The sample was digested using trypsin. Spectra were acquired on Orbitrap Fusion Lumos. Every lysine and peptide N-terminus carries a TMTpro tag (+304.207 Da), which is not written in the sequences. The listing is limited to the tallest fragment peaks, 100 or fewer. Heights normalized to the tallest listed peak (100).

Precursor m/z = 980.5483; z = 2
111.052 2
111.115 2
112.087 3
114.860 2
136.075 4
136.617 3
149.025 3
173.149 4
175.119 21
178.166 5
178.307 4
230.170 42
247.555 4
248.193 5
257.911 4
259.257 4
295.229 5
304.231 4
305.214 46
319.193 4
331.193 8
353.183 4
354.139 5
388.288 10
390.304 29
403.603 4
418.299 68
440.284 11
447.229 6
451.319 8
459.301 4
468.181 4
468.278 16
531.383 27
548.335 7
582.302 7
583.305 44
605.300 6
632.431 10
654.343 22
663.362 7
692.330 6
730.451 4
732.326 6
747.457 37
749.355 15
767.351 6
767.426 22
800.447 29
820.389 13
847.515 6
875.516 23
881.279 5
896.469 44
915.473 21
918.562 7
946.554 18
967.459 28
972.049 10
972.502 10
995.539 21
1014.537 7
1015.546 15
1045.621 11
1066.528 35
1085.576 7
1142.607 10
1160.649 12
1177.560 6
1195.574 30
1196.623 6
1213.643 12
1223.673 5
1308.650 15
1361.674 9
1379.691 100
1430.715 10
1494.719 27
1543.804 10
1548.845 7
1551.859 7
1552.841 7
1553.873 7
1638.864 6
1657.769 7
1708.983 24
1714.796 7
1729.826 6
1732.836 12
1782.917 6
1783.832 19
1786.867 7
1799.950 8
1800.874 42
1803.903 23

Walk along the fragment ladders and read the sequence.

The precursor at m/z 980.5483 with charge 2+ has a neutral mass of 1959.082 Da.

y ladder as read from the C-terminus, with water plus a proton (19.018) as the base:
y ion 800.447: +781.429 = an unread stretch
y ion 915.473: +115.026 = D
y ion 1014.537: +99.064 = V
y ion 1085.576: +71.039 = A
y ion 1213.643: +128.067 = Q
From the last y ion to the intact peptide (MH+): 746.45 = an unread stretch

b ladder from the N-terminus, baseline proton = 1.007:
b1 418.299: +417.292 = L/I with the terminal +304.21
b2 531.383: +113.084 = L/I
b3 632.431: +101.048 = T
b4 747.457: +115.026 = D
b5 875.516: +128.059 = Q
b6 946.554: +71.038 = A
b7 1045.621: +99.067 = V
b8 1160.649: +115.028 = D
Final b -> MH+ less water: 781.43 = an unread stretch

The steps fix LLTDQAVD[781.429], where a mass stands for residues that they leave open. I and L are not distinguished.

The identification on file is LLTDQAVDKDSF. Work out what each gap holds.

Gap 781.429 -> K(+304.21)DSF (781.429)
Total: 1959.081 Da calculated, 1959.082 Da from the precursor.

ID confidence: 0.99
Peaks accounted for: 800.447 [y4]; 915.473 [y5 +D]; 1014.537 [y6 +V]; 1085.576 [y7 +A]; 1213.643 [y8 +Q]; 418.299 [b1 +L]; 531.383 [b2 +L]; 632.431 [b3 +T]; 747.457 [b4 +D]; 875.516 [b5 +Q]; 946.554 [b6 +A]; 1045.621 [b7 +V]; 1160.649 [b8 +D]; 1196.623 [y8-NH3]; 390.304 [a1]; 847.515 [a5]; 918.562 [a6]; 663.362 [int(DKD)]; 305.214 [tag ion]